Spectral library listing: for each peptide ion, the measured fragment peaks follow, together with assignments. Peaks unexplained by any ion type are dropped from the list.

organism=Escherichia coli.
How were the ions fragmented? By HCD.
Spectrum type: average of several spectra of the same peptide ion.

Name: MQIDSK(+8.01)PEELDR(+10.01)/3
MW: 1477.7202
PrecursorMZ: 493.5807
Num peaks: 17
101.071 13 imm Q
102.055 10 imm E
104.053 77 imm M
185.127 51 y1
243.079 9 b2-17
260.106 11 b2
300.154 4 y2
356.144 12 internal PEE
384.691 8 y6^2
413.237 11 y3
469.228 4 b8^2
542.280 17 y4
584.254 5 internal PEELD
671.322 12 y5
768.375 100 y6
991.515 8 y8
1106.541 6 y9
Match probability: 99%